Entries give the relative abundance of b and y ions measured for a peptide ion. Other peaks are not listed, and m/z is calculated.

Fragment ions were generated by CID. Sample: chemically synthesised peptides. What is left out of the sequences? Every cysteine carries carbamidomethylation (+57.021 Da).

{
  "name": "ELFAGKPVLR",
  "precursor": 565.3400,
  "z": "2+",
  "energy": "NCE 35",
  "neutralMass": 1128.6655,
  "mzs": [444.277, 484.324, 669.441, 740.478, 500.819, 887.546, 372.208, 370.742, 243.134, 390.202, 612.419, 461.239, 955.561, 175.119, 335.224, 518.261],
  "intensities": [999, 853, 731, 512, 244, 244, 195, 146, 122, 122, 122, 49, 49, 24, 24, 24],
  "annotation": ["y_8²⁺", "y_4", "y_6", "y_7", "y_9²⁺", "y_8", "b_7²⁺", "y_7²⁺", "b_2", "b_3", "y_5", "b_4", "b_9", "y_1", "y_6²⁺", "b_5"]
}

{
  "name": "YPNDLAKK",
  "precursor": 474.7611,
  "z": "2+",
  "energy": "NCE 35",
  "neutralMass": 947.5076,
  "mzs": [393.229, 688.399, 785.452, 802.409, 459.329, 490.193, 674.314, 261.123, 344.703, 574.356, 147.113, 346.245, 375.166, 603.277, 275.208, 230.168],
  "intensities": [999, 310, 220, 190, 160, 100, 90, 80, 80, 80, 60, 40, 40, 40, 20, 10],
  "annotation": ["y_7²⁺", "y_6", "y_7", "b_7", "y_4", "b_4", "b_6", "b_2", "y_6²⁺", "y_5", "y_1", "y_3", "b_3", "b_5", "y_2", "y_4²⁺"]
}

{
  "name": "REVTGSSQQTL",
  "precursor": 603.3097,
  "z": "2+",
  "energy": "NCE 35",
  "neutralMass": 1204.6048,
  "mzs": [537.762, 973.470, 385.219, 821.400, 845.411, 630.321, 576.299, 233.150, 486.267, 487.239, 720.352, 717.353, 361.208, 489.267, 543.289, 286.151, 663.331, 920.468, 1074.517],
  "intensities": [999, 330, 206, 175, 175, 155, 144, 134, 124, 124, 82, 72, 51, 41, 41, 21, 21, 21, 10],
  "annotation": ["b_10²⁺", "b_9", "b_3", "y_8", "b_8", "b_6", "y_5", "y_2", "b_4", "b_9²⁺", "y_7", "b_7", "y_3", "y_4", "b_5", "b_2", "y_6", "y_9", "b_10"]
}

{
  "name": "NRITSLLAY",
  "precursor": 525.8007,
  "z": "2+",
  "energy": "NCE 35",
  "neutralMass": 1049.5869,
  "mzs": [435.264, 798.483, 869.520, 253.118, 182.081, 399.745, 685.399, 366.202, 485.283, 566.318, 572.315, 384.235, 479.286, 667.366, 780.450, 271.151],
  "intensities": [999, 529, 490, 290, 250, 160, 150, 80, 60, 40, 30, 20, 20, 20, 20, 10],
  "annotation": ["b_8²⁺", "b_7", "b_8", "y_2", "y_1", "b_7²⁺", "b_6", "y_3", "b_4", "y_5", "b_5", "b_3", "y_4", "y_6", "y_7", "b_2"]
}

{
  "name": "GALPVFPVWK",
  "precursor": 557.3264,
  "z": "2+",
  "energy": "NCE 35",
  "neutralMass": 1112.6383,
  "mzs": [436.755, 872.503, 493.297, 242.150, 529.313, 676.382, 438.271, 585.340, 967.540, 775.450],
  "intensities": [999, 320, 160, 60, 40, 40, 30, 20, 20, 10],
  "annotation": ["y_7²⁺", "y_7", "y_8²⁺", "b_3", "y_4", "y_5", "b_5", "b_6", "b_9", "y_6"]
}

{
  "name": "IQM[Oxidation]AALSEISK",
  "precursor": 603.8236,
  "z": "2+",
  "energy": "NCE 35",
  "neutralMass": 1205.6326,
  "mzs": [965.497, 818.462, 563.304, 242.150, 547.282, 676.388, 747.425, 531.260, 644.344, 389.185, 476.271, 460.222, 973.502, 234.145, 347.229, 483.252, 731.376, 860.418, 1060.534],
  "intensities": [999, 390, 300, 270, 260, 230, 210, 130, 120, 110, 90, 80, 70, 60, 50, 50, 30, 30, 30],
  "annotation": ["y_9", "y_8", "y_5", "b_2", "y_10²⁺", "y_6", "y_7", "b_5", "b_6", "b_3", "y_4", "b_4", "b_9", "y_2", "y_3", "y_9²⁺", "b_7", "b_8", "b_10"]
}

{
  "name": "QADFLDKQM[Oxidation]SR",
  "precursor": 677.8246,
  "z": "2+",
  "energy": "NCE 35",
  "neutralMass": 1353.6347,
  "mzs": [665.340, 520.763, 780.367, 578.277, 613.795, 537.245, 893.451, 1040.519, 409.186, 473.735, 690.309, 1155.546, 1180.530, 262.151, 315.130, 390.687, 447.229, 462.198, 575.282, 547.253],
  "intensities": [999, 823, 529, 470, 470, 353, 235, 235, 176, 176, 176, 176, 176, 118, 118, 118, 118, 118, 118, 59],
  "annotation": ["y_5", "y_8²⁺", "y_6", "y_9²⁺", "y_10²⁺", "y_4", "y_7", "y_8", "y_3", "b_8²⁺", "b_6", "y_9", "b_10", "y_2", "b_3", "y_6²⁺", "y_7²⁺", "b_4", "b_5", "b_9²⁺"]
}

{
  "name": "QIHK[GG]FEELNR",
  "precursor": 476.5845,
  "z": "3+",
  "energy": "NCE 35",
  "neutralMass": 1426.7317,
  "mzs": [531.289, 525.272, 402.246, 660.331, 289.162, 593.802, 404.203, 384.711, 449.233, 650.344, 807.400, 513.754, 175.119, 330.669, 570.296, 379.209, 201.627, 242.150, 266.148, 621.347, 627.317, 768.415],
  "intensities": [999, 889, 779, 569, 310, 290, 240, 120, 120, 120, 120, 80, 70, 50, 50, 40, 30, 30, 20, 20, 20, 10],
  "annotation": ["y_4", "y_7²⁺", "y_3", "y_5", "y_2", "y_8²⁺", "y_6²⁺", "b_5²⁺", "b_6²⁺", "y_9²⁺", "y_6", "b_7²⁺", "y_1", "y_5²⁺", "b_8²⁺", "b_3", "y_3²⁺", "b_2", "y_4²⁺", "b_4", "b_9²⁺", "b_5"]
}

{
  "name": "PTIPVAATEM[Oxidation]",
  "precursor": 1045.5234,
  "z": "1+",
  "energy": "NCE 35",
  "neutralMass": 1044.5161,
  "mzs": [734.339, 880.477, 847.423, 650.387, 751.435, 579.350, 508.313, 538.218, 396.144, 467.181, 409.245, 637.286],
  "intensities": [999, 410, 170, 150, 110, 100, 90, 70, 20, 20, 10, 10],
  "annotation": ["y_7", "b_9", "y_8", "b_7", "b_8", "b_6", "b_5", "y_5", "y_3", "y_4", "b_4", "y_6"]
}

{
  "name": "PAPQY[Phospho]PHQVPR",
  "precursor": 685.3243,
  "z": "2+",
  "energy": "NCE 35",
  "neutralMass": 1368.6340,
  "mzs": [601.279, 636.358, 637.238, 733.410, 552.753, 734.291, 598.268, 272.172, 1098.477, 371.240, 976.440, 999.408, 500.208, 549.742, 871.350, 1201.551, 488.724, 499.299, 1195.530, 318.682, 394.208],
  "intensities": [999, 979, 519, 210, 140, 130, 100, 90, 70, 60, 60, 50, 40, 40, 40, 40, 30, 30, 30, 20, 20],
  "annotation": ["y_9²⁺", "y_5", "b_5", "y_6", "y_8²⁺", "b_6", "b_10²⁺", "y_2", "b_9", "y_3", "y_7", "b_8", "b_8²⁺", "b_9²⁺", "b_7", "y_9", "y_7²⁺", "y_4", "b_10", "y_5²⁺", "b_4"]
}

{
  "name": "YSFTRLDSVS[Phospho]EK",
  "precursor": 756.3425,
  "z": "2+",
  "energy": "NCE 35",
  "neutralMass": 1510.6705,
  "mzs": [883.431, 1069.531, 629.254, 443.154, 768.404, 655.320, 631.295, 674.811, 970.463, 857.365, 276.155, 683.290, 744.281, 1365.572, 485.735, 542.222, 557.761, 372.644, 384.706, 398.171, 499.219, 535.269, 1114.514, 1236.530, 251.103, 442.219, 618.768, 1013.466, 1261.582],
  "intensities": [999, 410, 280, 160, 150, 140, 120, 110, 100, 90, 70, 70, 60, 60, 30, 30, 30, 20, 20, 20, 20, 20, 20, 20, 10, 10, 10, 10, 10],
  "annotation": ["b_7", "b_9", "y_5", "y_3", "b_6", "b_5", "y_10²⁺", "y_11²⁺", "b_8", "y_7", "y_2", "b_11²⁺", "y_6", "b_11", "b_8²⁺", "y_4", "y_9²⁺", "y_6²⁺", "b_6²⁺", "b_3", "b_4", "b_9²⁺", "y_9", "b_10", "b_2", "b_7²⁺", "b_10²⁺", "y_8", "y_10"]
}

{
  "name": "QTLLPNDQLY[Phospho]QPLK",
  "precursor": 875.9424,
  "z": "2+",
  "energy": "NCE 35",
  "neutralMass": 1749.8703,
  "mzs": [648.305, 1295.603, 704.847, 728.338, 811.913, 1408.687, 841.422, 456.282, 357.250, 761.389, 485.308, 343.198, 1084.507, 782.404, 1023.547, 1394.635, 969.481, 1198.550, 667.377, 1266.577, 1521.771],
  "intensities": [999, 699, 280, 140, 110, 90, 80, 70, 60, 60, 50, 40, 40, 30, 30, 30, 20, 20, 10, 10, 10],
  "annotation": ["y_10²⁺", "y_10", "y_11²⁺", "y_5", "y_13²⁺", "y_11", "y_6", "b_4", "y_3", "y_12²⁺", "y_4", "b_3", "y_8", "b_7", "b_9", "b_11", "y_7", "y_9", "b_6", "b_10", "y_12"]
}